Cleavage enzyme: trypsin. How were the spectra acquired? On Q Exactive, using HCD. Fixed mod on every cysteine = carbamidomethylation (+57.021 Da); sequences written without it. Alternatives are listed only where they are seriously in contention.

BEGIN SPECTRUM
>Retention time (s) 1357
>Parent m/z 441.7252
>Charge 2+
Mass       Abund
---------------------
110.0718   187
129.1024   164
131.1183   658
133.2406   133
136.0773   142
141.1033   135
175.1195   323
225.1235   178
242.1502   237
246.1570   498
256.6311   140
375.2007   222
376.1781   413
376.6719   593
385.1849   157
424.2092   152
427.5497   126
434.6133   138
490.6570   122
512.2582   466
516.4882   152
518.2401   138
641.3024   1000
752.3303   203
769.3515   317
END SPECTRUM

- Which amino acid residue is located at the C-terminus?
  Arginine (R)

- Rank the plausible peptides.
  LQEHEAR
Confidence: 0.99
Runners-up: none

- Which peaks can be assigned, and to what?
  641.30 (y5); 376.67 (y6-NH3^2); 246.16 (y2); 512.26 (y4); 376.18 (y6-H2O^2); 175.12 (y1); 769.35 (y6); 242.15 (b2); 375.20 (y3); 752.33 (y6-NH3); 110.07 (immonium H); 225.12 (b2-NH3); 385.18 (y6^2); 256.63 (y4^2)

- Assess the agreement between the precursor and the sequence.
  The calculated value is m/z 441.7250, and the resulting error is +0.4 ppm.

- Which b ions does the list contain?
  b2.

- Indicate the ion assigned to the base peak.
  m/z 641.3024 corresponds to y5, i.e. the last 5 residues (EHEAR), charge 1+.

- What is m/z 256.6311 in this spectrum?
  What appears at m/z 256.6311 is y4^2, namely the last 4 residues (HEAR), charge 2+.